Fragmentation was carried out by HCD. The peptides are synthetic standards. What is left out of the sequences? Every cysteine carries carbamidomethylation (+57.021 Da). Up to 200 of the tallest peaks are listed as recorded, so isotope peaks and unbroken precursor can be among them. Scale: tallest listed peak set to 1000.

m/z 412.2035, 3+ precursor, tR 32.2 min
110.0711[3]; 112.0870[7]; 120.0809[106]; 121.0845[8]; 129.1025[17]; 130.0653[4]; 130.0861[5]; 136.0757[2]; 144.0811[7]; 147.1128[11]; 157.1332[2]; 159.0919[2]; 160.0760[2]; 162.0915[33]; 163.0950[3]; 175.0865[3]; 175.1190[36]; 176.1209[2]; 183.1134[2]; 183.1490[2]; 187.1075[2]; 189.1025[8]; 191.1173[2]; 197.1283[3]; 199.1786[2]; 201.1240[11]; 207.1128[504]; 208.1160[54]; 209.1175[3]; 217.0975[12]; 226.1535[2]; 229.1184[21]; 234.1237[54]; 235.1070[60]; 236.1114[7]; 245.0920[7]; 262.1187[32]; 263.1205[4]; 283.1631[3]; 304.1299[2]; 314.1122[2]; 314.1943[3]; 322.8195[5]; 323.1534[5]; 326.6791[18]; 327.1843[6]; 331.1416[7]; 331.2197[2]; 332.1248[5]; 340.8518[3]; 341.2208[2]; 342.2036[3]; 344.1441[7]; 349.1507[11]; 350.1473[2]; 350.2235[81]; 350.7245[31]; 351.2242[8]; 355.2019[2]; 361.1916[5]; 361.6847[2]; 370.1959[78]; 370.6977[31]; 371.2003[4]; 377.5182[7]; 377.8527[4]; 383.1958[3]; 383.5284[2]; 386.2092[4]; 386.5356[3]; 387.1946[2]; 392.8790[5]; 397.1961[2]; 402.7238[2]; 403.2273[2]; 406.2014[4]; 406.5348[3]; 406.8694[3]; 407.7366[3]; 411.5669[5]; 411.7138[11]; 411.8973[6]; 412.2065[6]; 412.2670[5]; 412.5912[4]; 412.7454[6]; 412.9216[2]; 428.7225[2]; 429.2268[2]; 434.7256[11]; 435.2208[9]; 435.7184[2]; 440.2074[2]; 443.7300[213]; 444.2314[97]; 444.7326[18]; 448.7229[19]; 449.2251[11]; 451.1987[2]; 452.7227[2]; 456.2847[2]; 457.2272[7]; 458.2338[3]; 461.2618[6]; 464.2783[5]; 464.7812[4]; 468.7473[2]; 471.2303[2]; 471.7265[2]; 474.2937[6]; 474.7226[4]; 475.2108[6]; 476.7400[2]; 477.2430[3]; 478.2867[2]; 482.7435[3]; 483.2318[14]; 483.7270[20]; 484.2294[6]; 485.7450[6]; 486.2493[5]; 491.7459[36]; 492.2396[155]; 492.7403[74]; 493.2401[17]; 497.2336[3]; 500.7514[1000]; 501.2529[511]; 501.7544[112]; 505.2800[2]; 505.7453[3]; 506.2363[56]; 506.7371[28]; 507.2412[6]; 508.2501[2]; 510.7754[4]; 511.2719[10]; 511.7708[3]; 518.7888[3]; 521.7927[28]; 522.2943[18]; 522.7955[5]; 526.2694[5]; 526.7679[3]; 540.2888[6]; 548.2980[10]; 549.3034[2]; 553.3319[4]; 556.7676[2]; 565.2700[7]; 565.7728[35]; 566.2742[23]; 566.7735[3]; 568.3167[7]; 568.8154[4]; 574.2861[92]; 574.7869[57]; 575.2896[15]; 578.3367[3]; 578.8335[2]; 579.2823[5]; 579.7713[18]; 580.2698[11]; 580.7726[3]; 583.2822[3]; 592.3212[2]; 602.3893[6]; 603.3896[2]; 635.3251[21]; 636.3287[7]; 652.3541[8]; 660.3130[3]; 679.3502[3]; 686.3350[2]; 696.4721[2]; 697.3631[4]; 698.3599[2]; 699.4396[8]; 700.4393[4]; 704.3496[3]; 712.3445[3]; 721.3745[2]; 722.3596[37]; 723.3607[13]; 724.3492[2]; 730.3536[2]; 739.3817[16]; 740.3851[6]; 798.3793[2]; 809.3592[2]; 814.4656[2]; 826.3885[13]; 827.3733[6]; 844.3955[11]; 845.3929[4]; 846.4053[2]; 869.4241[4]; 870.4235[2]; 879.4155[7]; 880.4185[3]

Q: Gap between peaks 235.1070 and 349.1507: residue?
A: The two peaks differ by 114.0437; this matches asparagine (N), residue mass 114.0429.

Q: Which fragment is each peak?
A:
imm. R-NH3 112.0870
imm. F 120.0809
imm. F iso1 121.0845
y1 175.1190
y1 iso1 176.1209
a2 207.1128
a2 iso1 208.1160
a2 iso2 209.1175
b2-H2O 217.0975
internal FN-CO 234.1237
b2 235.1070
b2 iso1 236.1114
internal FN 262.1187
internal FN iso1 263.1205
y4^2+ 283.1631
y2-NH3 314.1943
y5^2+ 326.6791
y5^2+ iso1 327.1843
b3-H2O 331.1416
y2 331.2197
b3-NH3 332.1248
b3 349.1507
y6-H2O^2+ 361.1916
y6-NH3^2+ 361.6847
y6^2+ 370.1959
y6^2+ iso1 370.6977
y6^2+ iso2 371.2003
y9^3+ 383.1958
y9^3+ iso1 383.5284
prec-H2O^3+ 406.2014
prec-H2O^3+ iso1 406.5348
prec-H2O^3+ iso2 406.8694
prec^3+ 412.2065
y7-H2O^2+ 434.7256
y7-NH3^2+ 435.2208
y7-NH3^2+ iso1 435.7184
y7^2+ 443.7300
y7^2+ iso1 444.2314
y7^2+ iso2 444.7326
y3-NH3 461.2618
y3 478.2867
y8-H2O^2+ 491.7459
y8-NH3^2+ 492.2396
y8-NH3^2+ iso1 492.7403
y8-NH3^2+ iso2 493.2401
y8^2+ 500.7514
y8^2+ iso1 501.2529
y8^2+ iso2 501.7544
y4-NH3 548.2980
y4-NH3 iso1 549.3034
y9-NH3^2+ 565.7728
y9-NH3^2+ iso1 566.2742
y9-NH3^2+ iso2 566.7735
y9^2+ 574.2861
y9^2+ iso1 574.7869
y9^2+ iso2 575.2896
y5-NH3 635.3251
y5-NH3 iso1 636.3287
y5 652.3541
y6-H2O 721.3745
y6-NH3 722.3596
y6-NH3 iso1 723.3607
y6 739.3817
y6 iso1 740.3851
y7-NH3 869.4241
y7-NH3 iso1 870.4235

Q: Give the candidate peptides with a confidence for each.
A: SFNFSSSFRR (almost certain, 99%)